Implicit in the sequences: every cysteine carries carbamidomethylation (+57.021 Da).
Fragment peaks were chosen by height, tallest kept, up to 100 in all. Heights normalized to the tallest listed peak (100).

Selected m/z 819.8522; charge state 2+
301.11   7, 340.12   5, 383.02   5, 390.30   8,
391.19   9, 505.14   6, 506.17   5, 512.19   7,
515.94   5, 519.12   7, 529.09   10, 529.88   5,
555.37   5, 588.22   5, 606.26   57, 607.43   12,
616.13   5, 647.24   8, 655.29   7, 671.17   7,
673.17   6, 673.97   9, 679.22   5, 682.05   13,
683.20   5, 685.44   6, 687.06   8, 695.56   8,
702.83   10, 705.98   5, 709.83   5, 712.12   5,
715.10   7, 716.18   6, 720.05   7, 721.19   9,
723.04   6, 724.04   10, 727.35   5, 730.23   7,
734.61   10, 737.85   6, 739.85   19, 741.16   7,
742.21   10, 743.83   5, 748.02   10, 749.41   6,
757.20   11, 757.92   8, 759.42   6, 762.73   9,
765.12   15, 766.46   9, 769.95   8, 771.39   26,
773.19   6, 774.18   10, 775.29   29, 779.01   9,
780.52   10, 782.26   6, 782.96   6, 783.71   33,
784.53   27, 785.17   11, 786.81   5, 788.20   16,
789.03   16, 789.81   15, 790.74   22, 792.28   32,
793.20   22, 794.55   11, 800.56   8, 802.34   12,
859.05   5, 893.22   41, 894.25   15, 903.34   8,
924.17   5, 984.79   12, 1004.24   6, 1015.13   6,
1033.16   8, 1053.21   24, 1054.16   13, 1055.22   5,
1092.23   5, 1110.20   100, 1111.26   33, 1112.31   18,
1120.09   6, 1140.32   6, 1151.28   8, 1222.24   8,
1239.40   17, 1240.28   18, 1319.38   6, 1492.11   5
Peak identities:
383.02,b4-NH3
390.30,y4
512.19,b5-NH3
519.12,y5
529.09,b5
588.22,y6-H2O
606.26,y6
607.43,y6 13C
774.18,y7-H2O
775.29,y7-NH3
792.28,y7
893.22,y8
894.25,y8 13C
1015.13,b9-H2O
1033.16,b9
1053.21,y9
1054.16,y9 13C
1110.20,y10
1111.26,y10 13C
1239.40,y11
1319.38,b12-NH3
Possible identities:
- VGDQEGCTWSESGVK, almost certain
Molecular formula: C67H103N19O27S | Calculated mass: 1637.6992 Da | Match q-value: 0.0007 | Neutral mass: 1637.690 Da

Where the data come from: The sample comes from Pseudomonas putida KT2440. Sample details: strain: KT2440; material: PHA granules; medium: M63 nitrogen-limited minimal medium with 15 mM sodium octanoate; time: 24 hours; extract: glycerol gradient granule isolation. Cleaved with trypsin. Recorded with CID fragmentation (instrument: LTQ Orbitrap Velos). MS2 resolution: low (0.5 m/z tolerance).